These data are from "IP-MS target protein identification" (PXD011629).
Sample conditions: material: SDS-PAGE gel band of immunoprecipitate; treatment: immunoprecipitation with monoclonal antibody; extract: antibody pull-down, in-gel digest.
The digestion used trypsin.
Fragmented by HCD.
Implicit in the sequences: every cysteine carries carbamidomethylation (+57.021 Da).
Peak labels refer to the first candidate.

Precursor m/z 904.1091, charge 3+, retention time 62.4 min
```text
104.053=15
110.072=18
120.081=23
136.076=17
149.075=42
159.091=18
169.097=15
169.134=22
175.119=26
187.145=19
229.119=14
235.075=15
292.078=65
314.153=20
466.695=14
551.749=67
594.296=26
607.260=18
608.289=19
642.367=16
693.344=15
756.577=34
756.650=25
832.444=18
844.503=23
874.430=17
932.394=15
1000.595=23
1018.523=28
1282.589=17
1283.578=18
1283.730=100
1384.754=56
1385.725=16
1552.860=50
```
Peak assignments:
175.119: y1 +R
844.503: y6
1000.595: y8 +GV
1283.730: y10 +PW
642.367: y10++
1552.860: y13 +PAT
292.078: b2 +MC
169.097: int PA
229.119: int LD
235.075: int SM[Oxidation]
104.053: imm(M)
136.076: imm(Y)
159.091: imm(W)
Match: MCLDQYSM[Oxidation]LPATPWGVWEIIKR
Probability correct: 0.90
PTMs: oxidation on M8; Mass error: -2.3 ppm; Share of listed intensity explained: 42%; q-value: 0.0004; Source protein: Bifunctional methylenetetrahydrofolate dehydrogenase/cyclohydrolase, mitochondrial (MTHFD2, P13995); Measured neutral mass: 2709.305 Da; Stretches of unproven order: M1-C2, L3-L9, P10-T12, P13-W14, G15-V16, W17-K21